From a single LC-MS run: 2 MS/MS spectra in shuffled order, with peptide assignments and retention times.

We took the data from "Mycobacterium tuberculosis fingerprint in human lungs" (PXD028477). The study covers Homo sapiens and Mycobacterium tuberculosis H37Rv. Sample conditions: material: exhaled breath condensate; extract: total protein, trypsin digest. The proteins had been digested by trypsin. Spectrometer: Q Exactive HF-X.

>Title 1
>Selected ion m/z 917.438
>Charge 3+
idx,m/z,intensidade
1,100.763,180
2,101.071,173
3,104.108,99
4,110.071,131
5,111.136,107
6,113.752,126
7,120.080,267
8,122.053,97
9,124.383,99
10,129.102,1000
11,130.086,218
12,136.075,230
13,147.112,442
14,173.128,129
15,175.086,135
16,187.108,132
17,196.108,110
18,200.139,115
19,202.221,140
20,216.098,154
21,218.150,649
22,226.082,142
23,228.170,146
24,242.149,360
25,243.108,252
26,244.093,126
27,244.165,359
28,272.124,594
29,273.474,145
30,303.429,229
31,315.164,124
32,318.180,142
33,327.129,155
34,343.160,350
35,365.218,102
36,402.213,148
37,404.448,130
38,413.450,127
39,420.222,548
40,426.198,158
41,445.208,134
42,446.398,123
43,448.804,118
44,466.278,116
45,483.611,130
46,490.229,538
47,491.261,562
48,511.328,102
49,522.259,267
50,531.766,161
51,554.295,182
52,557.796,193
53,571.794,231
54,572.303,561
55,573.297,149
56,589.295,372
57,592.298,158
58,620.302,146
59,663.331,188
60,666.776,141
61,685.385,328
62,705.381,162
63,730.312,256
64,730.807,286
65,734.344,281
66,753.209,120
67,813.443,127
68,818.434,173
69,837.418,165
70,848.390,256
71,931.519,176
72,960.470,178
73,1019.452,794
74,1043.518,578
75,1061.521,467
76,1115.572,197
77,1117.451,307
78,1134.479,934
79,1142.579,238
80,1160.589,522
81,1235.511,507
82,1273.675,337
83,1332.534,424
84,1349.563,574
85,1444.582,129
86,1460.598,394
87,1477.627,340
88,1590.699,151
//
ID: GDVAFVKDQTVIQNTDGNNNEAW(ox)AK (confidence 0.90)
Peak identities: [(147.112, "y1+ +K"), (218.150, "y2+ +A"), (420.222, "y3+ +W(ox)"), (491.261, "y4+ +A"), (620.302, "y5+ +E"), (734.344, "y6+ +N"), (848.390, "y7+ +N"), (1019.452, "y9+ +GN"), (1134.479, "y10+ +D"), (1235.511, "y11+ +T"), (1349.563, "y12+ +N"), (1477.627, "y13+ +Q"), (1590.699, "y14+ +I"), (272.124, "b3+ +GDV"), (343.160, "b4+ +A"), (490.229, "b5+ +F"), (589.295, "b6+ +V"), (960.470, "b9+ +KDQ"), (1061.521, "b10+ +T"), (1160.589, "b11+ +V"), (1273.675, "b12+ +I"), (129.102, "y1-H2O+"), (130.086, "y1-NH3+"), (200.139, "y2-H2O+"), (402.213, "y3-H2O+"), (1117.451, "y10-NH3+"), (1332.534, "y12-NH3+"), (666.776, "y12-NH3++"), (1460.598, "y13-NH3+"), (730.312, "y13-H2O++"), (730.807, "y13-NH3++"), (1043.518, "b10-H2O+"), (522.259, "b10-H2O++"), (1142.579, "b11-H2O+"), (571.794, "b11-H2O++"), (315.164, "a4+"), (216.098, "int(NT)"), (228.170, "int(VK)"), (242.149, "int(IQ)"), (243.108, "int(QN)"), (244.093, "int(DQ)"), (318.180, "int(VAF)"), (101.071, "immonium Q"), (120.080, "immonium F")]
Eluted at 36.5 min

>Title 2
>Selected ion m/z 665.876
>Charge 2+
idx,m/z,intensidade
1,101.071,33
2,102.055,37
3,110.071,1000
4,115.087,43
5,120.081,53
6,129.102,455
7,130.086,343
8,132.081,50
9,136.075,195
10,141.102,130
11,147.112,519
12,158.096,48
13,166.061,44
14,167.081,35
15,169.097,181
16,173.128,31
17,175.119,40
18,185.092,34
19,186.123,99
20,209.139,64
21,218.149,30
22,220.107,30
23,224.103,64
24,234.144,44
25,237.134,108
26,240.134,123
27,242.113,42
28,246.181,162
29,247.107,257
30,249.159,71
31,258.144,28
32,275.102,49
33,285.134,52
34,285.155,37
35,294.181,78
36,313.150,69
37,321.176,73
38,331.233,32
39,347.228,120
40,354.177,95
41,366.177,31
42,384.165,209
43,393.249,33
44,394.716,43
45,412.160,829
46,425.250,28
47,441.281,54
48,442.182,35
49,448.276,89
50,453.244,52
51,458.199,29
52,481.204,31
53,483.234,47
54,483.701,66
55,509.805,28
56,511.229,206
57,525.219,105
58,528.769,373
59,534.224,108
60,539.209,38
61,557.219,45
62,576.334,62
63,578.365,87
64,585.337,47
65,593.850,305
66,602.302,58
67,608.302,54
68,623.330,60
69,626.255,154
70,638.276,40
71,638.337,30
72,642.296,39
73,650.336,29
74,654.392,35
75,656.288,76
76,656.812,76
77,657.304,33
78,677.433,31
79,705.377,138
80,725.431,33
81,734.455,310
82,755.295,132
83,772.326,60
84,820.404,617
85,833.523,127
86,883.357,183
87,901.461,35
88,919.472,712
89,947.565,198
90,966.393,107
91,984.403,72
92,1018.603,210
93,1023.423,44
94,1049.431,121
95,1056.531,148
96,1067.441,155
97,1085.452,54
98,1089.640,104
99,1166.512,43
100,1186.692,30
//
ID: GSPAANVGVK(cam)VFK (confidence 0.90)
Peak identities: [(147.112, "y1+ +K"), (294.181, "y2+ +F"), (393.249, "y3+ +V"), (578.365, "y4+ +K(cam)"), (677.433, "y5+ +V"), (734.455, "y6+ +G"), (833.523, "y7+ +V"), (947.565, "y8+ +N"), (1018.603, "y9+ +A"), (509.805, "y9++"), (1089.640, "y10+ +A"), (1186.692, "y11+ +P"), (593.850, "y11++"), (242.113, "b3+ +GSP"), (313.150, "b4+ +A"), (129.102, "y1-H2O+"), (130.086, "y1-NH3+"), (585.337, "y11-NH3++"), (224.103, "b3-H2O+"), (366.177, "b5-H2O+"), (481.204, "b6-NH3+"), (285.155, "a4+"), (240.134, "int(PAA)"), (354.177, "int(PAAN)"), (441.281, "int(VGVK(cam))"), (453.244, "int(PAANV)"), (120.081, "immonium F")]
Eluted at 25.9 min